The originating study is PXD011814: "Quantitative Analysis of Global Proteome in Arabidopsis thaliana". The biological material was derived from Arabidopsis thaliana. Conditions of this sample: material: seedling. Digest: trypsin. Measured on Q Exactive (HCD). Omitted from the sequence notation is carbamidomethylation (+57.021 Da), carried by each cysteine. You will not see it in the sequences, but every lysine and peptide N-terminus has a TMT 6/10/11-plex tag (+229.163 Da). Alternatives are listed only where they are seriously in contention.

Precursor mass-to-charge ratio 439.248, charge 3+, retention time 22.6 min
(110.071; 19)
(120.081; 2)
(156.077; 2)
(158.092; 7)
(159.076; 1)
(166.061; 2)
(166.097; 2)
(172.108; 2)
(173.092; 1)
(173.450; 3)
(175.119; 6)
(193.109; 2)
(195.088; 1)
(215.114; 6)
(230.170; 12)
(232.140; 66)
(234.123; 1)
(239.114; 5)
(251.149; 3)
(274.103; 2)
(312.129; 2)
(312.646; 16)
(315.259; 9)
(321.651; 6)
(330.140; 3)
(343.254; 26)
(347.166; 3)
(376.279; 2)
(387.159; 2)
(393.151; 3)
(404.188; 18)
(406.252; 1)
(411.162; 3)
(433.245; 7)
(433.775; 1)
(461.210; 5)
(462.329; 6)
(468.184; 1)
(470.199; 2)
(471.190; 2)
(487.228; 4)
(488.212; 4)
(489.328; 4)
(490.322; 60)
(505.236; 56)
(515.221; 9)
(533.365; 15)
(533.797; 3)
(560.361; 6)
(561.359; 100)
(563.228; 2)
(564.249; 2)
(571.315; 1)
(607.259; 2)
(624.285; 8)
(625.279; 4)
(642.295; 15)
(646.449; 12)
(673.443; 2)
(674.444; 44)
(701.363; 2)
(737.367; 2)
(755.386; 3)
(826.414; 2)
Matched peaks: y1 +R 175.119, y2 +G 232.140, y3 +D 347.166, y4 +G 404.188, y5 +T 505.236, y6 +H 642.295, y6++ 321.651, y7 +L 755.386, y8 +A 826.414, b1 +L 343.254, b2 +F 490.322, b3 +A 561.359, b4 +L 674.444, b5++ +H 406.252, b9++ 571.315, y1-NH3 158.092, y2-NH3 215.114, y3-NH3 330.140, y4-NH3 387.159, y5-H2O 487.228, y5-NH3 488.212, y6-H2O 624.285, y6-H2O++ 312.646, y7-H2O 737.367, b8-H2O++ 533.797, a1 315.259, a2 462.329, a3 533.365, a4 646.449, parent-H2O+++ 433.245, internal-TG 159.076, internal-HT 239.114, internal-LH 251.149, internal-TGD 274.103, internal-HTGD 411.162, imm. H 110.071, imm. F 120.081, intact tag 230.170
Call: LFALHTGDGR - 99%
Modified residues: only the fixed ones
Elemental formula: C56[13C]4H95N16[15N]O16
Intensity explained: 90%
Bond coverage: 9 of 9
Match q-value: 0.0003
Order taken from the database: none